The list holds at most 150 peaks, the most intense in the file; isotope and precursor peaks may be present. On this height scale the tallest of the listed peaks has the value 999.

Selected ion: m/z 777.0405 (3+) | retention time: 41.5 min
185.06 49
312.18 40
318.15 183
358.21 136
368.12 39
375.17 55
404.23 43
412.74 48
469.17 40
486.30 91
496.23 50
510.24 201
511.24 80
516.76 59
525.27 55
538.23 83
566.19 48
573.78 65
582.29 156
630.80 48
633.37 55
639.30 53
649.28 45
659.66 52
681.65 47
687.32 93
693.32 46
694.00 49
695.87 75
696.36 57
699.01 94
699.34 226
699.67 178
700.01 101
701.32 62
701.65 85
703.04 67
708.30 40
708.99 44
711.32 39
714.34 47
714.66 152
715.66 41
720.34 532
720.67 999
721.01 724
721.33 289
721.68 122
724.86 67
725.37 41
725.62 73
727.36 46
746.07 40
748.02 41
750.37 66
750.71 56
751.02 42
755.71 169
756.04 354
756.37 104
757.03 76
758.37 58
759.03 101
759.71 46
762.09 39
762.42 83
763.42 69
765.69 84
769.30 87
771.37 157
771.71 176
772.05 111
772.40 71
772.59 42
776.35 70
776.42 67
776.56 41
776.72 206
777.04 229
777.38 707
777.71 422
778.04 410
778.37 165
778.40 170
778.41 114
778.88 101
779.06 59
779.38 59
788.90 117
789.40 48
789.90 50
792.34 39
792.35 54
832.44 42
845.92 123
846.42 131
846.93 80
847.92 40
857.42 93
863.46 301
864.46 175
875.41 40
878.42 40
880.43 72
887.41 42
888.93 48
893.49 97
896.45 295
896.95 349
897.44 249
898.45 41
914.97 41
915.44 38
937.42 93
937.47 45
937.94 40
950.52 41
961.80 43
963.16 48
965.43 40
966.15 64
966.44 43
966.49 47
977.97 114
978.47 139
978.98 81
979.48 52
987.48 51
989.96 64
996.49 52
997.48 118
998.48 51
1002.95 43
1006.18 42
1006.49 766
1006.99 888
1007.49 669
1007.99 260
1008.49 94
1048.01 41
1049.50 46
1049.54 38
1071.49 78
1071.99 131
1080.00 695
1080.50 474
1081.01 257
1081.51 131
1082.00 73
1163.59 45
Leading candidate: GIM[+15.9949]GYTNWLNNWTEFKPNK (very high)
Calculated monoisotopic mass: 2328.0997 Da
Precursor error: -0.0 ppm
Matched intensity: 62%
Cleavages seen: 14 of 18
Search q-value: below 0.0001
Residues the ladder does not order: G1-I2, L9-N10, P17-K19
Peaks accounted for: 318.15 -> b3, 358.21 -> y3, 375.17 -> b4, 469.17 -> internal M[+15.9949]GYT, 486.30 -> y4, 510.24 -> a5, 511.24 -> a5 M+1, 516.76 -> y8-NH3^2, 525.27 -> y8^2, 538.23 -> b5, 573.78 -> y9-NH3^2, 582.29 -> y9^2, 630.80 -> y10-NH3^2, 633.37 -> y5, 695.87 -> y11^2, 696.36 -> y11^2 M+1, 720.34 -> y17^3, 720.67 -> y17^3 M+1, 721.01 -> y17^3 M+2, 721.33 -> y17^3 M+3, 755.71 -> prec-CH4SO^3, 756.04 -> prec-CH4SO^3 M+1, 756.37 -> prec-CH4SO^3 M+2, 762.42 -> y6, 763.42 -> y6 M+1, 771.37 -> prec-NH3^3, 771.71 -> prec-NH3^3 M+1, 772.05 -> prec-NH3^3 M+2, 777.04 -> prec^3, 788.90 -> y12^2, 789.40 -> y12^2 M+1, 789.90 -> y12^2 M+2, 845.92 -> y13^2, 846.42 -> y13^2 M+1, 846.93 -> y13^2 M+2, 863.46 -> y7, 864.46 -> y7 M+1, 875.41 -> b8-CH4SO, 896.45 -> y14^2, 896.95 -> y14^2 M+1, 897.44 -> y14^2 M+2, 977.97 -> y15^2, 978.47 -> y15^2 M+1, 978.98 -> y15^2 M+2, 979.48 -> y15^2 M+3, 997.48 -> y16-H2O^2, 1006.49 -> y16^2, 1006.99 -> y16^2 M+1, 1007.49 -> y16^2 M+2, 1007.99 -> y16^2 M+3, 1049.54 -> y8, 1071.49 -> y17-NH3^2, 1071.99 -> y17-NH3^2 M+1, 1080.00 -> y17^2, 1080.50 -> y17^2 M+1, 1081.01 -> y17^2 M+2, 1081.51 -> y17^2 M+3, 1163.59 -> y9

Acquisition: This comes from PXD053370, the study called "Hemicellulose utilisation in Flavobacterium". Sample origin: Flavobacterium sp. F52. Recorded for this sample: strain: DSM2064 (UW101); material: whole cells; medium: minimal A medium with xyloglucan. Protein digestion was performed with trypsin. MS/MS acquired on Orbitrap Fusion.